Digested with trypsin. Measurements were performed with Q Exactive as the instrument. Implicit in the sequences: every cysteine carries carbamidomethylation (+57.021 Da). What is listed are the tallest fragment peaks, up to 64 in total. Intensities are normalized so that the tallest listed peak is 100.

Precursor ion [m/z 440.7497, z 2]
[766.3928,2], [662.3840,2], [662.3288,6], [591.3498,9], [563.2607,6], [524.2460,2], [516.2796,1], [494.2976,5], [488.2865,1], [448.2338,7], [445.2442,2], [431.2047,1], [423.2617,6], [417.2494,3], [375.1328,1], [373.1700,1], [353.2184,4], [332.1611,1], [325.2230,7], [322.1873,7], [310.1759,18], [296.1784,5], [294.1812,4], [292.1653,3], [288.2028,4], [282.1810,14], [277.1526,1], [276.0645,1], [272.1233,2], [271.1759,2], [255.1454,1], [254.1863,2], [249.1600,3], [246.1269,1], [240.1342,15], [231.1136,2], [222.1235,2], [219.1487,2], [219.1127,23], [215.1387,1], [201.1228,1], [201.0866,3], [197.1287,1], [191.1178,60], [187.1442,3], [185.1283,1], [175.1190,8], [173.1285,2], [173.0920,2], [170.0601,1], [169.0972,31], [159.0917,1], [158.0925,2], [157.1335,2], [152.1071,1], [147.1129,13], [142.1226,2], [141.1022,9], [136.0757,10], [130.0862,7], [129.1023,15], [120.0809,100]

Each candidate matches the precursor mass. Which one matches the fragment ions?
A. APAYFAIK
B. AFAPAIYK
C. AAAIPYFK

B (AFAPAIYK). Number of matched b and y ions: 3 for A, 8 for B and 2 for C.

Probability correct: 0.99
What each peak is:
* 120.0809 = imm. F
* 191.1178 = a2
* 169.0972 = AP internal
* 219.1127 = b2
* 310.1759 = y2
* 240.1342 = APA internal
* 129.1023 = y1-H2O
* 282.1810 = PAI internal
* 147.1129 = y1
* 136.0757 = imm. Y
* 141.1022 = AP-CO internal
* 591.3498 = y5
* 130.0862 = y1-NH3
* 423.2617 = y3
* 296.1784 = y5 2+
* 494.2976 = y4
* 353.2184 = APAI internal
* 292.1653 = y2-H2O
* 249.1600 = IY-CO internal
* 445.2442 = PAIY internal
* 662.3840 = y6
* 157.1335 = AI-CO internal
* 277.1526 = IY internal
* 185.1283 = AI internal